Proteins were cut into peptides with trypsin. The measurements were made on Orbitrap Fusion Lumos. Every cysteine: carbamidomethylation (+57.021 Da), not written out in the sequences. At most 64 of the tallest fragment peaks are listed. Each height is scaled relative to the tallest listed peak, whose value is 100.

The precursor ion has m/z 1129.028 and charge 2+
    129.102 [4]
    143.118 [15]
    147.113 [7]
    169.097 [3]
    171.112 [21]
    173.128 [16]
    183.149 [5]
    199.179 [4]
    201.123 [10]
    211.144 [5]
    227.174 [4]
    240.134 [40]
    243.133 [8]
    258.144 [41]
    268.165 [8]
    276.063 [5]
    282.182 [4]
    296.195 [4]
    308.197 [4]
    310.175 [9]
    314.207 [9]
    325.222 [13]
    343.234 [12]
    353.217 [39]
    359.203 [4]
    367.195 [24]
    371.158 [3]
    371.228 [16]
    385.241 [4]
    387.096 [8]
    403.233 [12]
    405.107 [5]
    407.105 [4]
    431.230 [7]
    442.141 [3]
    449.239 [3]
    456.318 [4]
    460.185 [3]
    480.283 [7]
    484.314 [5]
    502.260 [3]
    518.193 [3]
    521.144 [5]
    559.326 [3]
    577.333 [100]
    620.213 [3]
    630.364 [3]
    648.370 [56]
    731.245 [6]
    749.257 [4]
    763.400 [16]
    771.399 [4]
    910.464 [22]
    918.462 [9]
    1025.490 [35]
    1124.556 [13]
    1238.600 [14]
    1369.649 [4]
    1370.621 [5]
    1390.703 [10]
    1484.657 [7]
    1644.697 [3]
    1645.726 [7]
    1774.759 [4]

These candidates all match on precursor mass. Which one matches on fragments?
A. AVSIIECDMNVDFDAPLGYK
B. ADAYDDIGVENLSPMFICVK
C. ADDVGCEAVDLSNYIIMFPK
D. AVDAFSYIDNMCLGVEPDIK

A, i.e. AVSIIECDMNVDFDAPLGYK.

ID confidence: confident
Assignments:
* 129.102 = y1-H2O
* 143.118 = a2
* 147.113 = y1
* 169.097 = int. AP
* 171.112 = b2
* 173.128 = int. SI-CO
* 183.149 = int. PL-CO
* 199.179 = int. II-CO
* 201.123 = int. SI
* 211.144 = int. PL
* 227.174 = int. II
* 240.134 = b3-H2O
* 243.133 = int. IE
* 258.144 = b3
* 268.165 = int. PLG
* 276.063 = int. CD
* 282.182 = int. APL
* 296.195 = int. SII-H2O
* 310.175 = y2
* 314.207 = int. SII
* 343.234 = a4
* 353.217 = b4-H2O
* 367.195 = y3
* 371.228 = b4
* 387.096 = int. ECD-H2O
* 405.107 = int. ECD
* 407.105 = int. CDM
* 431.230 = int. PLGY
* 456.318 = a5
* 460.185 = int. DMNV
* 480.283 = y4
* 484.314 = b5
* 518.193 = int. IECD
* 521.144 = int. CDMN
* 577.333 = y5
* 648.370 = y6
* 763.400 = y7
* 910.464 = y8
* 1025.490 = y9
* 1124.556 = y10
* 1238.600 = y11
* 1369.649 = y12
* 1484.657 = y13
* 1644.697 = y14